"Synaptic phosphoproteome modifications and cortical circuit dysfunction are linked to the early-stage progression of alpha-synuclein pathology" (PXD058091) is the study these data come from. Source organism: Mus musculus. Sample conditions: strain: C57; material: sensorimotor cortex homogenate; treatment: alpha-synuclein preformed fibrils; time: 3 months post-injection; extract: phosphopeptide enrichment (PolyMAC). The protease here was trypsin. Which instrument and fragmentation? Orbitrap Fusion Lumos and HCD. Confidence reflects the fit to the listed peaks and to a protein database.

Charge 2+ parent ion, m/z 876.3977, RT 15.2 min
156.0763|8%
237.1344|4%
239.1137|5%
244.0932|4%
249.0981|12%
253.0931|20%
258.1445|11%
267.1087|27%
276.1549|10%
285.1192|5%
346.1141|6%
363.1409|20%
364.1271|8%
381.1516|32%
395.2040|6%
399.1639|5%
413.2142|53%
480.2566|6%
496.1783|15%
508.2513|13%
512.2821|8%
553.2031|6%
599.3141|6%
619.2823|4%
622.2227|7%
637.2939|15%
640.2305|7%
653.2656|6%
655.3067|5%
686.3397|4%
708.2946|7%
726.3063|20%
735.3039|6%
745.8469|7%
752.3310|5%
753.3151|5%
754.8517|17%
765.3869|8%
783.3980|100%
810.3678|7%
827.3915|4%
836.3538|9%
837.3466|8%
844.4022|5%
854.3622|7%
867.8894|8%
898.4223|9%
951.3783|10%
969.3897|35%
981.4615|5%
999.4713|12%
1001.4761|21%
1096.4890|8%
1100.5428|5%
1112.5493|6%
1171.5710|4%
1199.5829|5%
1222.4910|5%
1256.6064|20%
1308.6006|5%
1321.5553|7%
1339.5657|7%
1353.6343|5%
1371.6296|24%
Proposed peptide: DQHN(+0.98)GSLTDPSSVHEK (near certain)
PTMs: deamidation on N4
Formula: C71H110N22O30
Monoisotopic mass: 1750.7758 Da
Share of listed intensity explained: 81%
Protein match: Vacuole membrane protein 1 (Vmp1, Q99KU0)
Protein's organism: Mus musculus
Order not fixed by the main ion series: D1-Q2, E15-K16
Fragment annotation: 237.1344: internal VH; 239.1137: internal HE-CO; 244.0932: b2; 249.0981: internal HE-H2O; 253.0931: internal HN(+0.98); 258.1445: y2-H2O; 267.1087: internal HE; 276.1549: y2; 363.1409: b3-H2O; 364.1271: b3-NH3; 381.1516: b3; 395.2040: y3-H2O; 413.2142: y3; 496.1783: b4; 508.2513: internal PSSVH; 512.2821: y4; 553.2031: b5; 599.3141: y5; 622.2227: b6-H2O; 637.2939: internal PSSVHE; 640.2305: b6; 686.3397: y6; 735.3039: b7-H2O; 745.8469: y14-H2O++; 753.3151: b7; 754.8517: y14++; 765.3869: y7-H2O; 783.3980: y7; 810.3678: y15-NH3++; 836.3538: b8-H2O; 854.3622: b8; 898.4223: y8; 951.3783: b9-H2O; 969.3897: b9; 981.4615: y9-H2O; 999.4713: y9; 1112.5493: y10; 1199.5829: y11; 1222.4910: b12-H2O; 1256.6064: y12; 1321.5553: b13-H2O; 1339.5657: b13; 1353.6343: y13-H2O; 1371.6296: y13